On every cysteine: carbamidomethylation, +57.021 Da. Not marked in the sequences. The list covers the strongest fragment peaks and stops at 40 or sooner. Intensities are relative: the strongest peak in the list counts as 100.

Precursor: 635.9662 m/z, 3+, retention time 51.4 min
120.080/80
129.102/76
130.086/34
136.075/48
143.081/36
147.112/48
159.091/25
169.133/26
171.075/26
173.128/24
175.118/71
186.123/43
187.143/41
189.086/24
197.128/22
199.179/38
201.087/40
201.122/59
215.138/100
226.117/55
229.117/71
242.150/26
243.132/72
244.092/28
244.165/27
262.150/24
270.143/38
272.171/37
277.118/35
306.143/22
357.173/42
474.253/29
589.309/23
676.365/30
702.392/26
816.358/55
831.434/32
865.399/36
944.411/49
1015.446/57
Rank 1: STVEVFDLAQSNSEHSR
Chance of being right: 90%
Modifications: none
Formula: C79H124N24O31
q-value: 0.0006
Species: Mus musculus
Stretches of unproven order: S1-T2, V3-L8, S11-H15
Identified fragments: [(120.080, "immonium F"), (175.118, "y1"), (1015.446, "y9"), (816.358, "y7"), (944.411, "y8"), (270.143, "b3-18"), (171.075, "b2-18"), (189.086, "b2"), (262.150, "y2")]

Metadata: The material is from Mus musculus. Conditions of this sample: material: male germ cells; fraction: fraction 1. The proteins had been digested by trypsin. Spectra were recorded on Q Exactive HF using HCD fragmentation.